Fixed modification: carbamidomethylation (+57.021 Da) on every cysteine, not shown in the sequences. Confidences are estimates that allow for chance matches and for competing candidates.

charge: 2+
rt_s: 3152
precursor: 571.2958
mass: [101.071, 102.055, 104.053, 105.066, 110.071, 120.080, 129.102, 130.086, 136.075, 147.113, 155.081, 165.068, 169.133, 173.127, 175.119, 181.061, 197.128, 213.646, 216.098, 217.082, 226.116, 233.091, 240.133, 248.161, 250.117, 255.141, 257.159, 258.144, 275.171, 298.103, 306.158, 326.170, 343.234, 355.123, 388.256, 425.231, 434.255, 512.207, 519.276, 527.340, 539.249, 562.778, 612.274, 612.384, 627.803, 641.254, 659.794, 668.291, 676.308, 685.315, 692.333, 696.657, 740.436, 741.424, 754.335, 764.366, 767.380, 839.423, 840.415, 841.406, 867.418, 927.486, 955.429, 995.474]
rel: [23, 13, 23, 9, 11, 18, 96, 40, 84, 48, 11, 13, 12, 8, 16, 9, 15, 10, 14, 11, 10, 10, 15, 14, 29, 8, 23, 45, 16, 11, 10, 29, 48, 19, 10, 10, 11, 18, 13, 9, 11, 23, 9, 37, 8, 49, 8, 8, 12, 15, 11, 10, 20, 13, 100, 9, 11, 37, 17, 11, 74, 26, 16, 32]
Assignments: 147.11 (y1), 275.17 (y2), 388.26 (y3), 512.21 (b4), 641.25 (b5), 754.34 (b6), 867.42 (b7), 995.47 (b8), 129.10 (y1-H2O), 130.09 (y1-NH3), 257.16 (y2-H2O), 258.14 (y2-NH3), 839.42 (a7), 562.78 (prec-NH3^2), 101.07 (immonium Q), 102.06 (immonium E)
ID: (-17.03)-QREDELIQK
How sure: 0.99
Mods: cyclisation to pyroglutamate on the N-terminus
Formula: C48H80N14O18
Calculated monoisotopic mass: 1140.5775 Da
Share of listed intensity explained: 46%
Cleavages seen: 5 of 8
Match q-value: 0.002
Protein match: bMERB domain-containing protein 1 (Bmerb1, Q8R1Y2)
Taxon: Mus musculus
Order taken from the database: Q1-D4

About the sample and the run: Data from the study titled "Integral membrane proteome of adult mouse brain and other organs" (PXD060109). The biological source of the sample is Mus musculus. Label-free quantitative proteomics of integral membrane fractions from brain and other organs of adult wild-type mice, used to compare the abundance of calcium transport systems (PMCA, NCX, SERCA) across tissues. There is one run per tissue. The digesting enzyme was trypsin.